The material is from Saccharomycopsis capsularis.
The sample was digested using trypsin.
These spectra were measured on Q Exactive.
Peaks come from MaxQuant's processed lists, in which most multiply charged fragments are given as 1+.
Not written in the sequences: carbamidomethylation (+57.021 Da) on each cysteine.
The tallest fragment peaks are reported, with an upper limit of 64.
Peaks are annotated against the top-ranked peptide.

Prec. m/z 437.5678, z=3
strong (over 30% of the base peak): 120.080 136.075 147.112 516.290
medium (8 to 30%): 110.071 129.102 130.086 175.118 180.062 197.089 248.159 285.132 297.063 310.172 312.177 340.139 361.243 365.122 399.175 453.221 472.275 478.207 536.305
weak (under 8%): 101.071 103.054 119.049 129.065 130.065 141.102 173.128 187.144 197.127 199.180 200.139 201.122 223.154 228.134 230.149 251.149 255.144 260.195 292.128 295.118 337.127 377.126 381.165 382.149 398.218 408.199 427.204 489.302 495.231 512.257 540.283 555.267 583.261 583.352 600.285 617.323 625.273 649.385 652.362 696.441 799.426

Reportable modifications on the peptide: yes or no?
Modifications to report: none.

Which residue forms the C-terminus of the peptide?
Lysine [K].

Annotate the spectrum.
mz,ion
147.11,y1+
248.16,y2+
361.24,y3+
489.30,y4+
652.36,y5+
799.43,y6+
399.18,b3+
512.26,b4+
129.10,y1-H2O+
130.09,y1-NH3+
230.15,y2-H2O+
472.28,y4-NH3+
516.29,y8-H2O++
381.17,b3-H2O+
382.15,b3-NH3+
495.23,b4-NH3+
223.15,internal HI-CO
251.15,internal HI
285.13,internal FH
292.13,internal YQ
398.22,internal FHI
101.07,Imm-Q
110.07,Imm-H
120.08,Imm-F
136.08,Imm-Y

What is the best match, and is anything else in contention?
1. NFHIFYQLTK (confident)

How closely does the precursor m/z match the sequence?
The calculated m/z equals 437.5679; accordingly, the error equals -0.3 ppm.

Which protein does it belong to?
Myosin 5 (DASC09_062880, A0AAV5QW72, Saccharomycopsis crataegensis), residues 225 to 234.